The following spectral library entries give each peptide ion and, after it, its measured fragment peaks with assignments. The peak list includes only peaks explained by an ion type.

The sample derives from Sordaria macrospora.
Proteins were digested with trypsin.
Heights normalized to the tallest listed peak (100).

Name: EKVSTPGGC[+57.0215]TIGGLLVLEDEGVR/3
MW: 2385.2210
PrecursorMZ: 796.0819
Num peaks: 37
175.119 6 y1
185.165 6 internal LV-CO
213.160 4 internal LV
215.139 2 internal TI
228.134 4 internal IGG
240.134 5 b2-H2O
258.145 4 b2
331.209 10 y3
341.218 3 internal IGGL
357.215 4 b3
416.250 3 internal KVST
442.240 1 y4-H2O
460.251 22 y4
473.183 3 internal PGGC[+57.0215]T
527.282 6 b5-H2O
545.290 5 b5
575.279 20 y5
586.264 7 internal PGGC[+57.0215]TI
670.340 2 b14-H2O++
686.309 4 y6-H2O
704.321 49 y6
817.406 100 y7
916.473 84 y8
999.450 4 b10-H2O
1017.460 4 b10
1029.557 45 y9
1112.521 1 b11-H2O
1130.539 4 b11
1142.628 7 y10
1199.662 12 y11
1226.571 9 b13-H2O
1244.588 16 b13
1256.688 42 y12
1329.684 2 a14
1339.659 2 b14-H2O
1357.692 6 b14
1470.748 4 b15
Match confidence: confident, 99%

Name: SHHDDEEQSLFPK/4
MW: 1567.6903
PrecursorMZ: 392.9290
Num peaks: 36
110.070 6 immonium H
120.081 69 immonium F
129.102 22 y1-H2O
130.086 15 y1-NH3
147.113 29 y1
196.121 3 y3++
217.133 10 internal FP-CO
225.097 11 b2
226.154 17 y2-H2O
240.097 7 internal EQ-H2O
244.165 100 y2
245.127 7 internal FP
253.092 4 internal HD
258.108 3 internal EQ
296.608 17 b5++
344.145 5 b3-H2O
352.122 4 b6-H2O++
361.129 13 b6++
362.154 7 b3
368.119 6 internal HDD
391.233 62 y3
416.646 8 b7-H2O++
425.650 23 b7++
477.183 8 b4
497.160 7 internal HDDE
504.314 9 y4
591.348 9 y5
592.210 21 b5
693.253 5 a6
703.237 6 b6-H2O
721.252 38 b6
832.279 4 b7-H2O
850.290 27 b7
960.341 7 b8-H2O
1047.371 12 b9-H2O
1065.380 8 b9
Match confidence: confident, 99%

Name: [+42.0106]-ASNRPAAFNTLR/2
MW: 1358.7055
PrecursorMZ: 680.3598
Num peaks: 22
120.081 2 immonium F
158.092 3 y1-NH3
175.118 34 y1
202.083 4 internal SN
271.178 3 y2-NH3
443.235 4 a4
445.246 3 y8++
471.230 27 b4
486.261 3 y4-NH3
503.289 5 y4
514.780 4 y9-NH3++
536.764 2 b10++
650.359 6 y5
710.354 12 b7
721.396 7 y6
857.423 10 b8
889.487 100 y8
971.464 15 b9
1044.520 5 a10
1072.509 16 b10
1157.596 14 a11
1185.598 18 b11
Match confidence: confident, 99%

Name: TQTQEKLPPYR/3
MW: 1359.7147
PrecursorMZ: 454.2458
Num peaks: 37
101.070 3 immonium Q
136.076 5 immonium Y
175.119 7 y1
202.119 2 a2
212.103 5 b2-H2O
213.087 2 b2-NH3
230.113 20 b2
240.134 7 internal EK-H2O
258.108 2 internal QE
258.145 4 internal EK
266.648 20 y4++
338.182 1 y2
341.146 2 internal TQE-H2O
358.175 1 internal QTQ
359.156 5 internal TQE
418.209 3 y3-NH3
435.235 27 y3
441.210 1 b4-H2O
487.249 2 internal TQEK
514.278 1 y4-H2O
515.258 5 y4-NH3
532.288 100 y4
557.303 1 y9-H2O++
566.312 14 y9++
570.253 2 b5-H2O
571.237 1 b5-NH3
588.261 4 b5
621.335 3 y10-H2O++
621.826 5 y10-NH3++
630.341 2 y10++
645.372 20 y5
698.344 2 b6-H2O
773.467 9 y6
829.433 3 b7
902.511 12 y7
1012.553 3 y8-H2O
1030.566 1 y8
Match confidence: confident, 99%

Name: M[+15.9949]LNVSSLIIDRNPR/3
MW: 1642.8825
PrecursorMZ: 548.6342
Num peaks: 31
175.119 7 y1
186.123 10 internal NV-CO
197.128 7 b2-CH4SO
214.119 5 internal NV
228.134 3 internal LN
233.131 70 a2
255.145 2 y2-NH3
261.127 25 b2
270.143 2 internal SSL-H2O
288.155 2 internal SSL
311.171 6 b3-CH4SO
375.169 11 b3
386.216 5 y3
401.238 2 internal SSLI
442.259 6 y7++
474.234 3 b4
498.801 6 y8++
525.289 5 y4-NH3
527.299 5 precursor-CH4SO+++
542.315 75 y4
585.831 57 y10++
635.365 38 y11++
640.317 10 y5-NH3
683.378 6 y12-H2O++
683.880 12 y12-NH3++
692.387 100 y12++
748.928 21 y13++
753.401 18 y6-NH3
866.483 10 y7-NH3
979.563 2 y8-NH3
1153.622 10 y10-NH3
Match confidence: confident, 99%